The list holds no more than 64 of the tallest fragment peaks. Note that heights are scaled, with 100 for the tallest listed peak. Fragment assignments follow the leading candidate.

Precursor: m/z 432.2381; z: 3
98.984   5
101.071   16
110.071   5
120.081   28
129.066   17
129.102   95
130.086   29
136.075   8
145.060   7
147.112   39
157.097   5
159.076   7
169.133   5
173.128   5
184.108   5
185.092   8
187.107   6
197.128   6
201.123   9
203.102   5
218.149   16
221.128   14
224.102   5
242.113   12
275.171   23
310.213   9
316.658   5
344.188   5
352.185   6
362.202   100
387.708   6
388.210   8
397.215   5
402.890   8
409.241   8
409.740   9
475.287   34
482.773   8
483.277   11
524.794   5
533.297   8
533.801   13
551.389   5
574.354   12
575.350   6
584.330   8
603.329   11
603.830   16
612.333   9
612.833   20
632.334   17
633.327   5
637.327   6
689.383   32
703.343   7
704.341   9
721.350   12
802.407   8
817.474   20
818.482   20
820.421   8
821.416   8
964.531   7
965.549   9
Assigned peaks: 147.112 y1 +K; 218.149 y2 +A; 275.171 y3 +G; 362.202 y4 +S; 475.287 y5 +I; 574.354 y6 +V; 689.383 y7 +D; 817.474 y8 +K; 409.241 y8(2+); 482.773 y9(2+) +F; 533.297 y10(2+) +T; 612.333 y12(2+) +GT; 129.066 b2 +AG; 721.350 b7; 820.421 b8 +V; 129.102 y1-H2O; 130.086 y1-NH3; 201.123 y2-NH3; 344.188 y4-H2O; 603.329 y12-H2O(2+); 703.343 b7-H2O; 802.407 b8-H2O; 101.071 a2; 145.060 internal SG; 159.076 internal GT; 185.092 internal TT-H2O; 203.102 internal TT; 120.081 immonium F; 603.830 y12-H2O(2+) M+1; 818.482 y8 M+1
Suggested sequence: AGTTFKDVISGAK 99%
Modifications: none
Chemical formula: C57H95N15O19
Monoisotopic mass: 1293.6929 Da
Precursor error: -0.3 ppm
Backbone bonds with an ion: 12 of 12
Protein match: DNA-binding protein HU-beta (RAM_08760, A0A9R0NTC0)
Measured neutral mass: 1293.692 Da

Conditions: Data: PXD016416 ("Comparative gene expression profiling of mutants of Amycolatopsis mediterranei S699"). Biological source: Amycolatopsis mediterranei S699. The sample: material: cells. Cleaved with trypsin. Instrument = Q Exactive.